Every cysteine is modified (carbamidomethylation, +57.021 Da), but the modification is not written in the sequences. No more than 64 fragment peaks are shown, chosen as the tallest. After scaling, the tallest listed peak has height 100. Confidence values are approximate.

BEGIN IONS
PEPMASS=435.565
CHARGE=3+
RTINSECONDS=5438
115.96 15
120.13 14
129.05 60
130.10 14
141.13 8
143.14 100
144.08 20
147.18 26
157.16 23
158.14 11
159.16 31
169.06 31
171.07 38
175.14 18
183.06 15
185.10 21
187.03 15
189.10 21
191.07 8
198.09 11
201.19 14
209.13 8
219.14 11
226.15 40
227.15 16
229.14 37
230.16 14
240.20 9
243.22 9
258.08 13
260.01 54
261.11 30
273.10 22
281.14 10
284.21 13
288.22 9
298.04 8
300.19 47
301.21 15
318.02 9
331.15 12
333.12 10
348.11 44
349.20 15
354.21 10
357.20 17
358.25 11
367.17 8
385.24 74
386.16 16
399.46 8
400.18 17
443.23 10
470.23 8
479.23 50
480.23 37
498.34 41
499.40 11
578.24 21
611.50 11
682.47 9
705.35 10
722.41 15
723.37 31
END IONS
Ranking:
1. AVLDALGSVMSNK	99%
Modified residues: none; Intensity explained: 32%; From protein: Serine hydroxymethyltransferase (AB1Y20_017475, A0AB34JP43); Residues: 76-88; Protein's organism: Prymnesium parvum
Fragment assignments: y1-H2O = 129.05, a2 = 143.14, y1 = 147.18, b2 = 171.07, y4^2+ = 240.20, y2 = 261.11, b3 = 284.21, y3-NH3 = 331.15, y6^2+ = 333.12, y3 = 348.11, b5 = 470.23, y4 = 479.23, y5 = 578.24, y7 = 722.41

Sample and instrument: Organism of origin: Prymnesium parvum. Peptides were produced with trypsin as the protease. MS instrument: Orbitrap Fusion | fragmentation: HCD. Expect fragment mass errors of up to 0.5 m/z.